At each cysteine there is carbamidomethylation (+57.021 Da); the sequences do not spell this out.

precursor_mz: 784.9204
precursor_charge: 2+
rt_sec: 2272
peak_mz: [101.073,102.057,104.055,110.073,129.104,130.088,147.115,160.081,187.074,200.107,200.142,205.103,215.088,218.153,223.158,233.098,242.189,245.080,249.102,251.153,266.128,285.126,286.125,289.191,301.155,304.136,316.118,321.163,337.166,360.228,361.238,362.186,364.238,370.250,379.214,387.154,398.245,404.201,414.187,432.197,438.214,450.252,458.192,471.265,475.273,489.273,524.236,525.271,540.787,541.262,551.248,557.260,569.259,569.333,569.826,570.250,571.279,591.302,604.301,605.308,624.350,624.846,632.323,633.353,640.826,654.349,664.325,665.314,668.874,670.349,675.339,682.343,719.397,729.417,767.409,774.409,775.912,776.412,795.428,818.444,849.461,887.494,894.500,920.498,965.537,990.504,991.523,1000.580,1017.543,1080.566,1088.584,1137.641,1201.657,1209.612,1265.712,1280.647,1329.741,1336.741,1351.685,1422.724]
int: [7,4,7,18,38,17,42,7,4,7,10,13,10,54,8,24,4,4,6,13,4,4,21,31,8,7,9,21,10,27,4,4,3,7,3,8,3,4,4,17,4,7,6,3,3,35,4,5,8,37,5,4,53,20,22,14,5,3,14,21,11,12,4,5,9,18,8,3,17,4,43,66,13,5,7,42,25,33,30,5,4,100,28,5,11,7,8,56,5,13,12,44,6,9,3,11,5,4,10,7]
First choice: MTAQHILVADEAAAK (high, 99%)
Bond coverage: 14 of 14
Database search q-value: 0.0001
From protein: Foldase protein PrsA (prsA, A0AAW8RA13)
Position in protein: 138-152
Organism: Carnobacterium divergens
Observed mass: 1567.826 Da
Order not shown by the fragments: none
Ions assigned: 147.115 is y1, 218.153 is y2, 289.191 is y3, 360.228 is y4, 489.273 is y5, 604.301 is y6, 675.339 is y7, 774.409 is y8, 887.494 is y9, 1000.580 is y10, 1137.641 is y11, 1265.712 is y12, 633.353 is y12^2, 1336.741 is y13, 668.874 is y13^2, 719.397 is y14^2, 233.098 is b2, 304.136 is b3, 432.197 is b4, 569.259 is b5, 682.343 is b6, 795.428 is b7, 894.500 is b8, 965.537 is b9, 1080.566 is b10, 540.787 is b10^2, 1209.612 is b11, 605.308 is b11^2, 1280.647 is b12, 640.826 is b12^2, 1351.685 is b13, 1422.724 is b14, 129.104 is y1-H2O, 130.088 is y1-NH3, 200.142 is y2-H2O, 471.265 is y5-H2O, 624.350 is y12-H2O^2, 624.846 is y12-NH3^2, 215.088 is b2-H2O, 286.125 is b3-H2O, 414.187 is b4-H2O, 551.248 is b5-H2O, 664.325 is b6-H2O, 665.314 is b6-NH3, 205.103 is a2, 404.201 is a4, 541.262 is a5, 654.349 is a6, 775.912 is p-H2O^2, 776.412 is p-NH3^2, 187.074 is internal AD, 200.107 is internal AQ, 223.158 is internal HI-CO, 245.080 is internal DE, 251.153 is internal HI, 266.128 is internal QH, 301.155 is internal TAQ, 316.118 is internal ADE, 337.166 is internal AQH, 364.238 is internal HIL, 379.214 is internal QHI, 387.154 is internal ADEA, 438.214 is internal TAQH, 450.252 is internal AQHI, 101.073 is imm Q, 102.057 is imm E, 104.055 is imm M, 110.073 is imm H

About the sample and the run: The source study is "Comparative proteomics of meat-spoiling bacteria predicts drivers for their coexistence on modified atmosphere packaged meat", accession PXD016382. Digestion of the proteins employed trypsin. Instrument used: Q Exactive HF-X. Fragmentation used: HCD.